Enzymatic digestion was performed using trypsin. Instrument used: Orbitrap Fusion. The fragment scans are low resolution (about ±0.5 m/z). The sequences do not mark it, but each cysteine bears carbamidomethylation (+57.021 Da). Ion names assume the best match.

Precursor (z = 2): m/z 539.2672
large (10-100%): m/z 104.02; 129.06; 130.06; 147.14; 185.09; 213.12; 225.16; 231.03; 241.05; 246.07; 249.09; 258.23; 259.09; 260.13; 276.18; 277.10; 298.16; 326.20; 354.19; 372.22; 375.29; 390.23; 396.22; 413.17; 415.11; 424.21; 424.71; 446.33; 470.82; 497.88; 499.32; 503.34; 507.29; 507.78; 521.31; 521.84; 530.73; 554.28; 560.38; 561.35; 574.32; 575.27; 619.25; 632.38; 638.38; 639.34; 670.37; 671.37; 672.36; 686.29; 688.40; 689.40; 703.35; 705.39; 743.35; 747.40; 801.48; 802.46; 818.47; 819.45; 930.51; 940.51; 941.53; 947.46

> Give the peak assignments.
* 147.14 = y1 +K
* 276.18 = y2 +E
* 375.29 = y3 +V
* 446.33 = y4 +A
* 560.38 = y5 +N
* 688.40 = y6 +Q
* 801.48 = y7 +I
* 930.51 = y8 +E
* 277.10 = b2 +M(+15.99)E
* 390.23 = b3 +I
* 632.38 = b5 +QN
* 703.35 = b6 +A
* 129.06 = y1-H2O
* 670.37 = y6-H2O
* 259.09 = b2-H2O
* 372.22 = b3-H2O
* 686.29 = b6-NH3
* 249.09 = a2
* 561.35 = y5 iso1
* 689.40 = y6 iso1

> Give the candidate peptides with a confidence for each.
M(+15.99)EIQNAVEK
Estimated confidence: very strong

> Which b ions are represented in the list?
b2, b3, b5 and b6.

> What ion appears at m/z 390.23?
The peak at m/z 390.23 is b3: the first 3 residues (MEI), charge 1+.